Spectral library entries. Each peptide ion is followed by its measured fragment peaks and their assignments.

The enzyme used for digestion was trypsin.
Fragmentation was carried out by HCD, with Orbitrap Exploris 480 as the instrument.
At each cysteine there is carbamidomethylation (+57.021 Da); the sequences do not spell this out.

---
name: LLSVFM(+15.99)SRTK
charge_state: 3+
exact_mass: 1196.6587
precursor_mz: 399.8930
msms:
- {productMz: 120.081, abundance: 346, ann: "imm F"}
- {productMz: 129.102, abundance: 38, ann: "y1-H2O"}
- {productMz: 130.087, abundance: 32, ann: "y1-NH3"}
- {productMz: 147.113, abundance: 39, ann: "y1"}
- {productMz: 155.118, abundance: 46}
- {productMz: 158.653, abundance: 36}
- {productMz: 159.113, abundance: 999, ann: "internal SV-CO"}
- {productMz: 173.128, abundance: 52, ann: "internal LS-CO"}
- {productMz: 187.107, abundance: 267, ann: "internal SV"}
- {productMz: 199.180, abundance: 725, ann: "a2"}
- {productMz: 199.191, abundance: 43}
- {productMz: 201.124, abundance: 62, ann: "internal LS"}
- {productMz: 201.310, abundance: 31}
- {productMz: 214.086, abundance: 49}
- {productMz: 219.149, abundance: 53}
- {productMz: 227.175, abundance: 82, ann: "b2"}
- {productMz: 282.182, abundance: 49}
- {productMz: 287.668, abundance: 36, ann: "y5-CH4SO++"}
- {productMz: 319.669, abundance: 64, ann: "y5++"}
- {productMz: 334.175, abundance: 46, ann: "internal SVF"}
- {productMz: 361.203, abundance: 345, ann: "y6-CH4SO++"}
- {productMz: 384.197, abundance: 48, ann: "y6-H2O++"}
- {productMz: 388.429, abundance: 33}
- {productMz: 393.202, abundance: 488, ann: "y6++"}
- {productMz: 410.737, abundance: 51, ann: "y7-CH4SO++"}
- {productMz: 442.737, abundance: 75, ann: "y7++"}
- {productMz: 445.869, abundance: 29}
- {productMz: 454.253, abundance: 63, ann: "y8-CH4SO++"}
- {productMz: 486.252, abundance: 165, ann: "y8++"}
- {productMz: 491.250, abundance: 53}
- {productMz: 491.293, abundance: 225, ann: "y4"}
- {productMz: 510.232, abundance: 38}
- {productMz: 510.794, abundance: 65}
- {productMz: 543.297, abundance: 55}
- {productMz: 574.329, abundance: 278, ann: "y5-CH4SO"}
- {productMz: 638.329, abundance: 252, ann: "y5"}
- {productMz: 657.299, abundance: 60}
- {productMz: 704.379, abundance: 42}
- {productMz: 721.399, abundance: 531, ann: "y6-CH4SO"}
- {productMz: 767.382, abundance: 35, ann: "y6-H2O"}
- {productMz: 785.397, abundance: 699, ann: "y6"}
- {productMz: 971.498, abundance: 52, ann: "y8"}
- {productMz: 1074.730, abundance: 32}
- {productMz: 1116.721, abundance: 35}
Match probability: 99%